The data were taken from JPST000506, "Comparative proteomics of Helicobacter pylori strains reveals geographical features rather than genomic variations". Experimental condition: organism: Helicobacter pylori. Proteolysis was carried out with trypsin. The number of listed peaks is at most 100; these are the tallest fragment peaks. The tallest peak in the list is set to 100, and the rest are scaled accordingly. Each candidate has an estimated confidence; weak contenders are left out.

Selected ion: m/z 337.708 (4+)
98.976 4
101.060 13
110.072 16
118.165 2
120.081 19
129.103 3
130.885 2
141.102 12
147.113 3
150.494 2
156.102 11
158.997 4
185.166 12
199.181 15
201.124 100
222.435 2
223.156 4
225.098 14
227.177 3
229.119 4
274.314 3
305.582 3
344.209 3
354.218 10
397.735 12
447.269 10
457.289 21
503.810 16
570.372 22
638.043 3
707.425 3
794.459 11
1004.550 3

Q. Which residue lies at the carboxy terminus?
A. Lysine [K].

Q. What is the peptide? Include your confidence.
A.
  DIILVSHLGRPK, very strong

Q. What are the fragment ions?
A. a2 (201.124) | y5 (570.372) | y4 (457.289) | immonium H (110.072) | y9++ (503.810) | int(II-CO) (199.181) | int(SH) (225.098) | y7++ (397.735) | y7 (794.459) | y6++ (354.218) | y8++ (447.269) | b2 (229.119) | y6 (707.425) | int(II) (227.177) | y1-H2O (129.103) | y1 (147.113)

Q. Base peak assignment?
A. The ion at m/z 201.124 is a2, corresponding to the first 2 residues (DI), charge 1+, minus CO.

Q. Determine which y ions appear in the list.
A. y1, y4, y5, y6, y7, y8 and y9.

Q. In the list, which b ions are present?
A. b2.

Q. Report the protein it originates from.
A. Phosphoglycerate kinase (pgk, P56154, Helicobacter pylori), residues 63 to 74.